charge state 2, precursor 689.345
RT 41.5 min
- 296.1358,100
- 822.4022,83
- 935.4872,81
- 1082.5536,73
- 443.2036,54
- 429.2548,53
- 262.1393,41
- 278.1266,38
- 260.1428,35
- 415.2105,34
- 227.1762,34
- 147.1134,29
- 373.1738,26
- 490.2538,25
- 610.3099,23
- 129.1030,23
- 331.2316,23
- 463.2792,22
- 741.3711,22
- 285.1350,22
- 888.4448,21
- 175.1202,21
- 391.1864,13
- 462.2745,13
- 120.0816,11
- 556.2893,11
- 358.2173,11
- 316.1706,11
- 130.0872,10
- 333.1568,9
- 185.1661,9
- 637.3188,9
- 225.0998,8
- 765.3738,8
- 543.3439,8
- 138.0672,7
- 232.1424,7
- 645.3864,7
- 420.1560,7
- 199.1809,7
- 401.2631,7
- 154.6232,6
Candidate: ASHFIGGAFVEDK
Confidence in the match: 0.99
Also possible: none
PTMs: none; Explained intensity: 73%; Bonds covered: 10 of 12; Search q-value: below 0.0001; Source protein: Betaine aldehyde dehydrogenase (betB, Q57EI0); Organism: Brucella abortus; Observed mass: 1376.675 Da; Residues the ladder does not order: A1-S2, G7-A8
Fragment annotation:
- 296.1358,100 <b3>
- 822.4022,83 <y8>
- 935.4872,81 <y9>
- 1082.5536,73 <y10>
- 443.2036,54 <b4>
- 429.2548,53 <none>
- 262.1393,41 <y2>
- 278.1266,38 <b3-H2O>
- 260.1428,35 <none>
- 415.2105,34 <a4>
- 227.1762,34 <none>
- 147.1134,29 <y1>
- 373.1738,26 <y3-H2O>
- 490.2538,25 <y4>
- 610.3099,23 <y11(2+)>
- 129.1030,23 <y1-H2O>
- 331.2316,23 <none>
- 463.2792,22 <none>
- 741.3711,22 <b8>
- 285.1350,22 <int. HF>
- 888.4448,21 <b9>
- 175.1202,21 <none>
- 391.1864,13 <y3>
- 462.2745,13 <none>
- 120.0816,11 <Imm-F>
- 556.2893,11 <b5>
- 358.2173,11 <none>
- 316.1706,11 <none>
- 130.0872,10 <y1-NH3>
- 333.1568,9 <int. GGAF>
- 185.1661,9 <none>
- 637.3188,9 <y5>
- 225.0998,8 <int. SH>
- 765.3738,8 <y7>
- 543.3439,8 <none>
- 138.0672,7 <none>
- 232.1424,7 <none>
- 645.3864,7 <none>
- 420.1560,7 <none>
- 199.1809,7 <none>
- 401.2631,7 <none>
- 154.6232,6 <none>

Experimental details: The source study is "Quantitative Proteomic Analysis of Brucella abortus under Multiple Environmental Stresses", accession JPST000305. The sample derives from Brucella abortus. Sample details: strain: 104-M; material: cells. Enzymatic digestion was performed using trypsin. Instrument | Q Exactive.